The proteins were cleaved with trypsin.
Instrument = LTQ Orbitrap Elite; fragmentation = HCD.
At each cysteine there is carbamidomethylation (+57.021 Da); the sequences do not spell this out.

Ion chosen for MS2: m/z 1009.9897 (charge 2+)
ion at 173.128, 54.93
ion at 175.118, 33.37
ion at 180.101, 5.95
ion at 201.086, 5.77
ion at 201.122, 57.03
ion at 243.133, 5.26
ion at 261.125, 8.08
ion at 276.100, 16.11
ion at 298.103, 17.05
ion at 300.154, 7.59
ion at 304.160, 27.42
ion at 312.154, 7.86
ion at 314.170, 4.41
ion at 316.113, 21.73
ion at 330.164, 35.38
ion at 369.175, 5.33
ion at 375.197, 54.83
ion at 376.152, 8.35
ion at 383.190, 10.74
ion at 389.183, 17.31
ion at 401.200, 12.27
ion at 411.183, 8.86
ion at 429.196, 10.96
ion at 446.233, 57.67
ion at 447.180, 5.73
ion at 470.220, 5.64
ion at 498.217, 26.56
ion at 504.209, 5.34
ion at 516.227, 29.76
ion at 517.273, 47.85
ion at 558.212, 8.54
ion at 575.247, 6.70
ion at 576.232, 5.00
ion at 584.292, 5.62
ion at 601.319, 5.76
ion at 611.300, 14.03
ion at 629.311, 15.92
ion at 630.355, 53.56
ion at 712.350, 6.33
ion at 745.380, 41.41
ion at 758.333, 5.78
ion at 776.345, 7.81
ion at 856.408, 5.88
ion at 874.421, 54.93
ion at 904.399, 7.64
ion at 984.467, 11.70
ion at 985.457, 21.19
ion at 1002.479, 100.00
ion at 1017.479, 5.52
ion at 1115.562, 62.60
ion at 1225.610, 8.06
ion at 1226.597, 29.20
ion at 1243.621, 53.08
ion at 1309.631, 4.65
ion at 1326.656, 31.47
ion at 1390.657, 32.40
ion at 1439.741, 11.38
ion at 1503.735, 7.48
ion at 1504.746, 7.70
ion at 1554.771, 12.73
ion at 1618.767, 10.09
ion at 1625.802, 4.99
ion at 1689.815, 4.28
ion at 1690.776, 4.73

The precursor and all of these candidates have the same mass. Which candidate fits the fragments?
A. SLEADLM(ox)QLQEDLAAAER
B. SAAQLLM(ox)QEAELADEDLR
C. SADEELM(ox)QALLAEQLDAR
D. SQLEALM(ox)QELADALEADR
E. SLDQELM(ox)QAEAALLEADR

A, that is, SLEADLM(ox)QLQEDLAAAER. The b and y ions that match come to 23 for A, 1 for B, 1 for C, 2 for D and 2 for E.

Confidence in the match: near certain
Ions assigned: 173.128 is a2 | 175.118 is y1 | 201.086 is int(EA) | 201.122 is b2 | 243.133 is int(LE) | 261.125 is int(LM(ox)) | 276.100 is int(M(ox)Q) | 298.103 is int(EAD-H2O) | 300.154 is int(ADL) | 304.160 is y2 | 312.154 is b3-H2O | 314.170 is int(LEA) | 316.113 is int(EAD) | 330.164 is b3 | 375.197 is y3 | 376.152 is int(DLM(ox)) | 383.190 is b4-H2O | 389.183 is int(LM(ox)Q) | 401.200 is b4 | 429.196 is int(LEAD) | 446.233 is y4 | 498.217 is b5-H2O | 504.209 is int(DLM(ox)Q) | 516.227 is b5 | 517.273 is y5 | 601.319 is a6 | 611.300 is b6-H2O | 629.311 is b6 | 630.355 is y6 | 712.350 is b7-CH4SO | 745.380 is y7 | 758.333 is b7-H2O | 776.345 is b7 | 856.408 is y8-H2O | 874.421 is y8 | 904.399 is b8 | 984.467 is y9-H2O | 985.457 is y9-NH3 | 1002.479 is y9 | 1017.479 is b9 | 1115.562 is y10 | 1225.610 is y11-H2O | 1226.597 is y11-NH3 | 1243.621 is y11 | 1326.656 is y12-CH4SO | 1390.657 is y12 | 1439.741 is y13-CH4SO | 1503.735 is y13 | 1504.746 is y13 iso1 | 1554.771 is y14-CH4SO | 1618.767 is y14 | 1625.802 is y15-CH4SO | 1689.815 is y15